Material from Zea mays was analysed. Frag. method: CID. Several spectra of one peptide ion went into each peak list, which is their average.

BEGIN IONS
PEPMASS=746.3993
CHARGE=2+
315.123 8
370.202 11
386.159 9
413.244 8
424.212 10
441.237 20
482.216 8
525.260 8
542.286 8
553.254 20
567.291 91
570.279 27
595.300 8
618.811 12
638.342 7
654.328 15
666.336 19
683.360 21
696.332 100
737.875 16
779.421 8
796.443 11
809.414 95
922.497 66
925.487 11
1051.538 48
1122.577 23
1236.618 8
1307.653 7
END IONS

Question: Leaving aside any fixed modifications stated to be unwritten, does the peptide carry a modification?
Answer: No modification to report.

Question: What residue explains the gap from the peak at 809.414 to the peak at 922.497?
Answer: The peaks are 113.083 apart, matching leucine or isoleucine (L/I) with residue mass 113.084.

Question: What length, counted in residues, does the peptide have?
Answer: Number of residues: 14.

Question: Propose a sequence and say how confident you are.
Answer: ALANAELIEPASHR [99%]

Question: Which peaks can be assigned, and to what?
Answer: [(696.332, "y6"), (809.414, "y7"), (567.291, "y5"), (922.497, "y8"), (1051.538, "y9"), (570.279, "b6"), (1122.577, "y10"), (683.360, "b7"), (553.254, "b6-NH3"), (441.237, "b5"), (666.336, "b7-NH3"), (737.875, "parent-NH3++"), (654.328, "y12++"), (618.811, "y11++"), (370.202, "b4"), (925.487, "b9"), (796.443, "b8"), (424.212, "b5-NH3"), (386.159, "internal ANAE"), (1236.618, "y11"), (779.421, "b8-NH3"), (413.244, "a5"), (542.286, "a6"), (315.123, "internal NAE"), (1307.653, "y12")]

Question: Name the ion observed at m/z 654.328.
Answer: The ion y12++ accounts for m/z 654.328: the last 12 residues (ANAELIEPASHR), charge 2+.

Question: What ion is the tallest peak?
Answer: Ion y6 is the peak at m/z 696.332: the last 6 residues (EPASHR), charge 1+.

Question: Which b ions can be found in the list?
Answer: b4, b5, b6, b7, b8 and b9.

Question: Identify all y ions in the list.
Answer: y5, y6, y7, y8, y9, y10, y11 and y12.